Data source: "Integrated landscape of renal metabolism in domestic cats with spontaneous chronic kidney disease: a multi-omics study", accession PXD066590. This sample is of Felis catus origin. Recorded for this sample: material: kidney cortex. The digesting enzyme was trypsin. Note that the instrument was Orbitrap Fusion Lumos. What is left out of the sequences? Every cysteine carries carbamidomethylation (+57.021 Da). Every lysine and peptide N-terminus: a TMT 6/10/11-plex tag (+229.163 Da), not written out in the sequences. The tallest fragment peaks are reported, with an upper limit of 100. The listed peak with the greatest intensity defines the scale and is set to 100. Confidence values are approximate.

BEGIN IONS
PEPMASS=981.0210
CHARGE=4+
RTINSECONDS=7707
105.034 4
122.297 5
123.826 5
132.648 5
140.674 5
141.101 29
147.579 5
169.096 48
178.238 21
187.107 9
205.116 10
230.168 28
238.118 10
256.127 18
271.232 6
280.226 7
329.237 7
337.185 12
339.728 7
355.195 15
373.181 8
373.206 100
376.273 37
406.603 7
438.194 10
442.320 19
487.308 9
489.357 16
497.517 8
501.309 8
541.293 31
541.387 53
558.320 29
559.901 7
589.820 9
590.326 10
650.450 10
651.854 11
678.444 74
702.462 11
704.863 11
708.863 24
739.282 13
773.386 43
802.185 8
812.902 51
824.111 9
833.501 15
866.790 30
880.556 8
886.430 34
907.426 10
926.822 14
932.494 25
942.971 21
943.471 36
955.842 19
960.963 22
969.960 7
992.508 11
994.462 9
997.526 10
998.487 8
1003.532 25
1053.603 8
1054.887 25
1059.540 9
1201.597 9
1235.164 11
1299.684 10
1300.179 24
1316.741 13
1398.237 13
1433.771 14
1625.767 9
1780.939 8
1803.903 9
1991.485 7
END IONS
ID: VLVHPPQDGEDEPELVQKEPVAAAATAEPAPASV via the M+1 peak
ID confidence: 40%
Other candidates: VLVHPPQDGEDEPELVQ[Deamidated]KEPVAAAATAEPAPASV (confidence 35%)
The 1 Da shift has two readings: isotope or deamidation.
Matched peaks for the first candidate:
ion	m/z
y4	373.206
b4	678.444
b3	541.387
b13-H2O^2+	812.902
internal-PA	169.096
b12^2+	773.386
b15^2+ isotope	943.471
b14^2+	886.430
y6	541.293
b19^3+	866.790
b8^2+	558.320
internal-PA-CO	141.101
intact tag	230.168
b19^2+ isotope	1300.179
b11^2+	708.863
b15^2+	942.971
b2	442.320
b22^3+	955.842
internal-PAS	256.127
y4-H2O	355.195
internal-PAPA	337.185
b16^2+	992.508
b18^2+	1235.164
internal-PPQD	438.194
b19^2+	1299.684
internal-PAS-H2O	238.118
a4	650.450
y2	205.116
y2-H2O	187.107
b4^2+	339.728
b1	329.237